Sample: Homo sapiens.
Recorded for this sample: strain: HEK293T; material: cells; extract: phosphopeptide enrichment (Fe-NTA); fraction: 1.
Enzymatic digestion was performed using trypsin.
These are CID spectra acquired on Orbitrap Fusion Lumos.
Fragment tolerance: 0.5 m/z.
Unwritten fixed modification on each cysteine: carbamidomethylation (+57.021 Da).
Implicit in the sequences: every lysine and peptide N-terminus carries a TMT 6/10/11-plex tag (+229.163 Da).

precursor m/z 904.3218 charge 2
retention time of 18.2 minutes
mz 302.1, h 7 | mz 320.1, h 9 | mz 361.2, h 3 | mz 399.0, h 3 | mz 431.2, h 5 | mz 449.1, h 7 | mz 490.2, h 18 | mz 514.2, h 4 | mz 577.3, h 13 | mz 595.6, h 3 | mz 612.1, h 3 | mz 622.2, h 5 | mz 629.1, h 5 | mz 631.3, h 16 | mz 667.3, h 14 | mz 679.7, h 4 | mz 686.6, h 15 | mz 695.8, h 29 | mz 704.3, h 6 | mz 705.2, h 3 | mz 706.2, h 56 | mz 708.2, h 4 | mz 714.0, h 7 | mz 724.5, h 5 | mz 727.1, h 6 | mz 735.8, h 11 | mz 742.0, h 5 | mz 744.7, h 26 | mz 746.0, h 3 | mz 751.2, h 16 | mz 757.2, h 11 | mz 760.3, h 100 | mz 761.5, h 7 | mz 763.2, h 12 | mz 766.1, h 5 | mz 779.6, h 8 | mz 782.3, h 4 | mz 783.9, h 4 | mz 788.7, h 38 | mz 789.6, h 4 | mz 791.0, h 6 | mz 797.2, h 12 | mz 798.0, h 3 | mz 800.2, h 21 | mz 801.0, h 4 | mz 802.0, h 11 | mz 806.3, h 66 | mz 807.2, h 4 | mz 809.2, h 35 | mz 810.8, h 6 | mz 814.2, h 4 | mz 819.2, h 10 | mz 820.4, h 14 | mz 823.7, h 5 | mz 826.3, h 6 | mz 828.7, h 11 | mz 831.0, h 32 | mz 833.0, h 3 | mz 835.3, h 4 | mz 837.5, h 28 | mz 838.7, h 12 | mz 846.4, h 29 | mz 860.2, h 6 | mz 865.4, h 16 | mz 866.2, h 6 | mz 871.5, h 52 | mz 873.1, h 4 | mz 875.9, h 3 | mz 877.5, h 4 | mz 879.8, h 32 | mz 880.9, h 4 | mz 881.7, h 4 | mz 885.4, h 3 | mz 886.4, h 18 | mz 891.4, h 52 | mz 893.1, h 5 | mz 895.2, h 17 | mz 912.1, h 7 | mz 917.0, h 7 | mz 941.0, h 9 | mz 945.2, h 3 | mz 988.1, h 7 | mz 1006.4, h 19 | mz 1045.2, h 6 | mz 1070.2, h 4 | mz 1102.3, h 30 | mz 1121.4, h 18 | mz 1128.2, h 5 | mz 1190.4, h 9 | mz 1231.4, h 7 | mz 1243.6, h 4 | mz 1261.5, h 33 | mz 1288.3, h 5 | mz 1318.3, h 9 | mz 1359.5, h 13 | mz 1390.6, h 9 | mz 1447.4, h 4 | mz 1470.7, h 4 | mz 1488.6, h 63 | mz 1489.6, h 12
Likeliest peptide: MESEGGADDS(ph)AEEGD (prob. 0.99)
Mods: phosphorylation on S10 | Formula: C63[13C]4H104N16[15N]O37PS | Theoretical neutral mass: 1806.6342 Da | Specificity: one end was not made by the enzyme
Interpreted peaks:
y3	320.1
b1	361.2
y4	449.1
b2	490.2
b3	577.3
y7-H3PO4	704.3
y7-H3PO4 13C	705.2
b4	706.2
b5	763.2
y8-H3PO4	819.2
b6	820.4
b7	891.4
precursor-H2O++	895.2
y9	988.1
b8	1006.4
y10	1045.2
y11	1102.3
b9	1121.4
b10-H3PO4	1190.4
y12	1231.4
b11-H3PO4	1261.5
b10	1288.3
y13	1318.3
b11	1359.5
b12-H3PO4	1390.6
y14	1447.4
b12	1488.6
b12 13C	1489.6